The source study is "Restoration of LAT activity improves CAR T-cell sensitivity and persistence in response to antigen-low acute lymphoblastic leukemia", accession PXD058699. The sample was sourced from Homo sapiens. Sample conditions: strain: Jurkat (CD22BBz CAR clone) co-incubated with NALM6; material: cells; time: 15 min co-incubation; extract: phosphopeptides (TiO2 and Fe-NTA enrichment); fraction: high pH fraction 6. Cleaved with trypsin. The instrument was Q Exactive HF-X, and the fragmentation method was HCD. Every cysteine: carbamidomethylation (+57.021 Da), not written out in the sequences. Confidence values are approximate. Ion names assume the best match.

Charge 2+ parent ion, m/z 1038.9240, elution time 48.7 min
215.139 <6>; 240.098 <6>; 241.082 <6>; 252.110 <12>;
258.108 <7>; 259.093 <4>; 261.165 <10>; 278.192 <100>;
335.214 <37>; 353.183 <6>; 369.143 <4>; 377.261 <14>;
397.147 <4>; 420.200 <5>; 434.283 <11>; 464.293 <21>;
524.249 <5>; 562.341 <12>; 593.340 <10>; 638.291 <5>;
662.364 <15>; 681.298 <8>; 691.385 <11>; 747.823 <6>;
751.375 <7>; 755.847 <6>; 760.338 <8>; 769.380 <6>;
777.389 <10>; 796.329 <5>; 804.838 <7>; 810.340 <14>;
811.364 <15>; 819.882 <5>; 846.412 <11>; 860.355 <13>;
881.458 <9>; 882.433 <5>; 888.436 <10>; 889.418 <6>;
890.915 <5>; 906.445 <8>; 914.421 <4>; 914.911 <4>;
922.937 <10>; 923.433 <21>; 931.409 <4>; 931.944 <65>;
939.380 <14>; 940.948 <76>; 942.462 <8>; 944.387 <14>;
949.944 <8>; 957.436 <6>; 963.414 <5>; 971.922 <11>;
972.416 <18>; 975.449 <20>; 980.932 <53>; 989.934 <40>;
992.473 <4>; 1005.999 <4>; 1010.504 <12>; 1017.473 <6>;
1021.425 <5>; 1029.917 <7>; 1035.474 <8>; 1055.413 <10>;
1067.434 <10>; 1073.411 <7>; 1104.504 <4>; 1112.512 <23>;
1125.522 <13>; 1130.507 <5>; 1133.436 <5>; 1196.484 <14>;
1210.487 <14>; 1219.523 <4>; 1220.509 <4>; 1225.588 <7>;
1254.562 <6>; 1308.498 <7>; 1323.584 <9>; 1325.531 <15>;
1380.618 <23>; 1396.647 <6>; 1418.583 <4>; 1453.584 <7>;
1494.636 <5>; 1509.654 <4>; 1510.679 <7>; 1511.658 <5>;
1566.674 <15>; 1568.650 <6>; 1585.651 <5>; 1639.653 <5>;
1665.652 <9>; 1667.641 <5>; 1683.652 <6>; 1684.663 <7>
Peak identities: y2 +PR[+6.0201] 278.192, y3 +V 377.261, y4 +S 464.293, y5 +E 593.340, y6 +S[+79.9663] 760.338, b7 769.380, b8 +H 906.445, b9 +E 1035.474, y2-17 261.165, y6-98 662.364, y7-98 777.389, y8-98 944.387, y9-98 1073.411, y10-98 1210.487, y11-98 1323.584, y13-98 1494.636, y13-98(2+) 747.823, y14-98(2+) 804.838, b3-18 353.183, b5-18 524.249, b6-18 638.291, b7-18 751.375, b8-18 888.436, b8-17 889.418, b9-18 1017.473, b10-98 1104.504, b11-98 1219.523, a2 215.139, precursor-98(2+) 989.934, precursor-18(2+) 1029.917
Proposed sequence: EIQNGNLHES[+79.9663]DS[+79.9663]ESVPR[+6.0201] (confidence 95%)
Modifications: phosphorylation on S10, phosphorylation on S12 and a heavy SILAC label on R17
Elemental formula: C71[13C]6H125N25O38P2
Calculated monoisotopic mass: 2075.8294 Da
Mass error: +2.0 ppm
Cleavages seen: 8 of 16
From protein: Kinectin (KTN1, Q86UP2)
Location: 66-82
Taxon: Homo sapiens
Neutral mass: 2075.833 Da
Order not fixed by the main ion series: E1-L7, S10-D11, P16-R17